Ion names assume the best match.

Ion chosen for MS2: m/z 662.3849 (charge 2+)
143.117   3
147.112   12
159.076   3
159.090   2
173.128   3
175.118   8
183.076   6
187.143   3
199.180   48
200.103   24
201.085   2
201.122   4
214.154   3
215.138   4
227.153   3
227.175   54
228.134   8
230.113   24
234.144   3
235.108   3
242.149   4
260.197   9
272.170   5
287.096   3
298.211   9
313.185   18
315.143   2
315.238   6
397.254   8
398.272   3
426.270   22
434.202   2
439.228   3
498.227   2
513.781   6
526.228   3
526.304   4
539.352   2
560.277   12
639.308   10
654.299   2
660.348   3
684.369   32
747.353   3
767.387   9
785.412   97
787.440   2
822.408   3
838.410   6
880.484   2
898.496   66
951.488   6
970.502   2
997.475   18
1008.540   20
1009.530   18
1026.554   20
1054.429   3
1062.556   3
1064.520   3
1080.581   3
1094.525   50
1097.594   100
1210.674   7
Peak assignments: 147.112 is y1; 159.076 is internal-TG; 187.143 is internal-IT-CO; 199.180 is a2; 200.103 is internal-AQ; 214.154 is internal-QI-CO; 215.138 is internal-IT; 227.175 is b2; 242.149 is internal-QI; 260.197 is y2; 298.211 is b3; 313.185 is internal-LAQ; 397.254 is y3; 398.272 is a4; 426.270 is b4; 513.781 is y9++; 539.352 is b5; 684.369 is y6; 785.412 is y7; 880.484 is y8-H2O; 898.496 is y8; 1008.540 is y9-H2O; 1009.530 is y9-NH3; 1026.554 is y9; 1097.594 is y10; 1210.674 is y11
Best hit: ILAQITGTEHLK [very strong]
Molecular formula: C59H102N16O18 | Share of listed intensity explained: 71% | Protein: PDZ and LIM domain protein 5 (PDLIM5, Q96HC4) | Protein's organism: Homo sapiens | Neutral mass: 1322.755 Da | Stretches of unproven order: G7-E9

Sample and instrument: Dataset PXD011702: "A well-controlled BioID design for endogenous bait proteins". Sample source (organism): Homo sapiens. The study develops a BioID proximity-labelling design for endogenous p53 in which a T2A-BirA* module is knocked into the TP53 locus and a base editor converts T2A cleavage into a p53-BirA* fusion, giving isogenic control and bait populations. Endogenous-design samples are compared with forced overexpression of p53-BirA* and parental controls by label-free quantification after doxorubicin treatment, in biological triplicate. Recorded for this sample: strain: HCT116; material: cells; treatment: doxorubicin and biotin; dose: doxorubicin 1 µM; biotin 50 µM; time: 24 h; medium: McCoy's 5A with dialyzed FBS; extract: streptavidin enrichment of biotinylated proteins. The proteins had been digested by trypsin. The spectra were recorded on Q Exactive. Fragments with a clear isotope pattern were recalculated as singly charged ions.